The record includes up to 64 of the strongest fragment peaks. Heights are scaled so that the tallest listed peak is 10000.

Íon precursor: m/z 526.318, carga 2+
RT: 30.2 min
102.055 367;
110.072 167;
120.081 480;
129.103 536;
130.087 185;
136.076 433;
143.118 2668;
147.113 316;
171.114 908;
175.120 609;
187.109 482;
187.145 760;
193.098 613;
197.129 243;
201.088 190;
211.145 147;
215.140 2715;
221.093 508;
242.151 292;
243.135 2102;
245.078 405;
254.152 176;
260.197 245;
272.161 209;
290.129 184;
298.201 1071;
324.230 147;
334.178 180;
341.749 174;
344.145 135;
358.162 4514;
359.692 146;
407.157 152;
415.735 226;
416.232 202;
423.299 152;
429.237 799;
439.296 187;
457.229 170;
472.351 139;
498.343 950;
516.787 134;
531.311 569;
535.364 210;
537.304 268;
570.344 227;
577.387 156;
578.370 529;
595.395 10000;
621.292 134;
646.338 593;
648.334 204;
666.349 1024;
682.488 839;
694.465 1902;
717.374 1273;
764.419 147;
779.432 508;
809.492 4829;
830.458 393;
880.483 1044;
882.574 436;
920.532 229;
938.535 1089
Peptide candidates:
1. LEDVPPLLR - firm
Molecular formula: C48H82N12O14; Matched intensity: 64%; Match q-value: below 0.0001; Protein: Iron-sulfur cluster-binding protein (DVU_1782, Q72B56); Location: 247-255; Taxon: Nitratidesulfovibrio vulgaris; Neutral mass: 1050.621 Da; Order not fixed by the main ion series: P6-L7
Annotation: 102.06 = imm E, 175.12 = y1, 197.13 = int(VP), 211.15 = int(PL), 215.14 = a2, 243.14 = b2, 245.08 = int(ED), 298.20 = y5 2+, 324.23 = int(PLL), 344.15 = int(EDV), 358.16 = b3, 429.24 = a4, 457.23 = b4, 498.34 = y4, 578.37 = y5-NH3, 595.40 = y5, 694.47 = y6, 764.42 = b7, 809.49 = y7, 920.53 = y8-H2O, 938.54 = y8

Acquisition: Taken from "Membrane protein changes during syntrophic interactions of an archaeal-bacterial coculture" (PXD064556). Species in the dataset: Nitratidesulfovibrio vulgaris str. Hildenborough and Methanococcus maripaludis S2. Experimental condition: material: whole cells; medium: CCMA medium, anaerobic, 37 °C; time: stationary phase. The enzyme used for digestion was trypsin. Setup: Orbitrap Exploris 480, HCD.